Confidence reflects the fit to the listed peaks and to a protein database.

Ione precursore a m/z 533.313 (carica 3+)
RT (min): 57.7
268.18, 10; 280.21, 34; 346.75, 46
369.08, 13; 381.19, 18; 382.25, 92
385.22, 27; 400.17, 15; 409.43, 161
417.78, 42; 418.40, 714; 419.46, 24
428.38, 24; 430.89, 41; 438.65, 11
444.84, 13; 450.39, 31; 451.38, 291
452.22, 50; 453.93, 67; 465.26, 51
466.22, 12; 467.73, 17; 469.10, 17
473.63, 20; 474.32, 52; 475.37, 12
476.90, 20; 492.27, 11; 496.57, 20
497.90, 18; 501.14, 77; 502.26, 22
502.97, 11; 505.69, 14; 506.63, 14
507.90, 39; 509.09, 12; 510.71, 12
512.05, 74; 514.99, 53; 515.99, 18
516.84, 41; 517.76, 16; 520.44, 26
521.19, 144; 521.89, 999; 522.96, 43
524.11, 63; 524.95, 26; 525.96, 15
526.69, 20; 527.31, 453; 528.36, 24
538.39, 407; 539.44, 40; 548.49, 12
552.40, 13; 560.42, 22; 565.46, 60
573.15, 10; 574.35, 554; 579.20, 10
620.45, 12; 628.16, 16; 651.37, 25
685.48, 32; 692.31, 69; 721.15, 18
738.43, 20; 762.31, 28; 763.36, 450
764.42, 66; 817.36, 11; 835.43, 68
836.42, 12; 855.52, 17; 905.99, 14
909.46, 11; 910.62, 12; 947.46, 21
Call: [+304.2071]-GC[+57.0215]GLAPSLSK[+304.2071] (99%)
Mods: a TMTpro tag on the N-terminus, carbamidomethylation on C2 and a TMTpro tag on K10 | Formula: C57[13C]14H122N14[15N]4O20S | Bonds covered: 5 of 9 | Organism: Homo sapiens | Observed mass: 1596.917 Da | Residues whose order the peaks leave open: G1-L4, P6-S7
Interpreted peaks:
382.25 b5(2+)
409.43 y5-18(2+)
418.40 y5(2+)
451.38 y1
452.22 y1 M+1
453.93 y6(2+)
474.32 b7(2+)
521.19 y2-17
521.89 b8-18(2+)
527.31 precursor-18(3+)
538.39 y2
539.44 y2 M+1
574.35 b9(2+)
651.37 y3
692.31 b4
763.36 b5
764.42 b5 M+1
835.43 y5
836.42 y5 M+1
947.46 b7

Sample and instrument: The sample was taken from Homo sapiens. Protein digestion was performed with trypsin. Note that the data were acquired on Orbitrap Fusion Lumos with CID fragmentation. Fragment masses are of low resolution, good to about 0.5 m/z.